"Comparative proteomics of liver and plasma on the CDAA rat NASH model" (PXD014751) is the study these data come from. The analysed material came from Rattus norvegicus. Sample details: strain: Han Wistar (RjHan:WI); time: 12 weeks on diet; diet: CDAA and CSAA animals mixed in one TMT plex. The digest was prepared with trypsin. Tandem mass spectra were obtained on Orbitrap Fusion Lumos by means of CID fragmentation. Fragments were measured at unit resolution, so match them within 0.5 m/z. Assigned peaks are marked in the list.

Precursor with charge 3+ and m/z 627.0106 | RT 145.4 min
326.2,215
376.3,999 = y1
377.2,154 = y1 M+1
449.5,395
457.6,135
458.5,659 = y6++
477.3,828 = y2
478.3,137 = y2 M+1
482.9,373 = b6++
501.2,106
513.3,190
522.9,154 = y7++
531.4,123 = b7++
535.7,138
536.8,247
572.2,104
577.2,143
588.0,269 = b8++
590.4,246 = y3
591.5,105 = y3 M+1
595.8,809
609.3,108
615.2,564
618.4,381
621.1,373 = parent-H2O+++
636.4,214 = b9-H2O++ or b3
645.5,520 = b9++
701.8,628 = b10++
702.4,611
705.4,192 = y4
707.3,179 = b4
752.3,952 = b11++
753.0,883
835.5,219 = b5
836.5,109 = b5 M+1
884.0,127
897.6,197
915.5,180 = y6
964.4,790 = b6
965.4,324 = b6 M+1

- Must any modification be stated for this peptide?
  Yes. Mods: a TMT 6/10/11-plex tag on the N-terminus and a TMT 6/10/11-plex tag on K12.

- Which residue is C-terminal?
  Lysine (K).

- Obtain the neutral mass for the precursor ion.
  The neutral mass is 1878.010 Da, from (m/z − 1.00728) × 3.

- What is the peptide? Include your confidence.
  (+229.16)-DYQAQEPLDLTK(+229.16)
Confidence: firm

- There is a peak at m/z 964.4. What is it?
  m/z 964.4 is due to b6, that is, the first 6 residues (DYQAQE), charge 1+.